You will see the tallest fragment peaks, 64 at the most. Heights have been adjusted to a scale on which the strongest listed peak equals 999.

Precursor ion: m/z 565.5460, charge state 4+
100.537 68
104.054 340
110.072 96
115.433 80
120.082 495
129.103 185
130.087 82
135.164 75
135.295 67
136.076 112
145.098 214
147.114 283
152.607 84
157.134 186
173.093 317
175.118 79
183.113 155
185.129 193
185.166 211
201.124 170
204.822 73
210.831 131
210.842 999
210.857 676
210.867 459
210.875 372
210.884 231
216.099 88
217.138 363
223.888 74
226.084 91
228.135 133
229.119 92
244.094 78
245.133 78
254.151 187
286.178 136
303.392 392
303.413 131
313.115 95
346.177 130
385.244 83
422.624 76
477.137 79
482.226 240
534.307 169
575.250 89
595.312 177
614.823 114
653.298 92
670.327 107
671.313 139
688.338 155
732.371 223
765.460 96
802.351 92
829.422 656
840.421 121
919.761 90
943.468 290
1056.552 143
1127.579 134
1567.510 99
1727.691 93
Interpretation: IMNESLMLVTALNPHIGYDK
How sure: very strong, 99%
Next best: none close
Monoisotopic mass: 2258.1439 Da | Precursor error: +4.9 ppm | Backbone bonds with an ion: 11 of 19 | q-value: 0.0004 | Order not shown by the fragments: I1-M2, N3-S5, M7-V9, T10-A11, G17-D19
Matched peaks: 104.054 [imm(M)]; 110.072 [imm(H)]; 129.103 [y1-H2O]; 130.087 [y1-NH3]; 136.076 [imm(Y)]; 147.114 [y1]; 217.138 [a2]; 245.133 [b2]; 286.178 [internal TAL]; 385.244 [internal LVTA]; 482.226 [y4]; 575.250 [b5]; 595.312 [y5]; 614.823 [y11++]; 670.327 [b6-H2O]; 671.313 [b6-NH3]; 688.338 [b6]; 732.371 [y6]; 802.351 [b7-NH3]; 829.422 [y7]; 943.468 [y8]; 1056.552 [y9]

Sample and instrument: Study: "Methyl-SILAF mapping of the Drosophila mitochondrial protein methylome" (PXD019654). Species sampled: Drosophila melanogaster. Proteolysis was carried out with trypsin. The experiment used HCD for fragmentation.